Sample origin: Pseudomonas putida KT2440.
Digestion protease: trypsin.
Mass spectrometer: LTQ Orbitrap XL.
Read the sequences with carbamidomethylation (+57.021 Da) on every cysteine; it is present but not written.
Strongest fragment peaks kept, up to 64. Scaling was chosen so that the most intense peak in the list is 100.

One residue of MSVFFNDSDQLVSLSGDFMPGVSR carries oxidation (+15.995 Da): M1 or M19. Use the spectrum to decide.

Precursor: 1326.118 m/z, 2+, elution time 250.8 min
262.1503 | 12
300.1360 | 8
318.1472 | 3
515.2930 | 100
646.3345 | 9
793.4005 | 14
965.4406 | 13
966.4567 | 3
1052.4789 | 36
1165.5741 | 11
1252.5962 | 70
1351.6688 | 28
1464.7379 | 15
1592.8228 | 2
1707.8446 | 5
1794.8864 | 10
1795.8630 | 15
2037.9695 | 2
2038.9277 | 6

The peptide is M[Oxidation]SVFFNDSDQLVSLSGDFMPGVSR; the site is M1. There is a fit between y10 at 1052.4789, y12 at 1252.5962 and y13 at 1351.6688 and M1, and none between y10 at 1052.4789, y12 at 1252.5962 and y13 at 1351.6688 and M19.

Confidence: 0.85
Interpreted peaks: y2 262.1503, y5 515.2930, y6 646.3345, y7 793.4005, y9 965.4406, y10 1052.4789, y11 1165.5741, y12 1252.5962, y13 1351.6688, y14 1464.7379, y15 1592.8228, y16 1707.8446, y17 1794.8864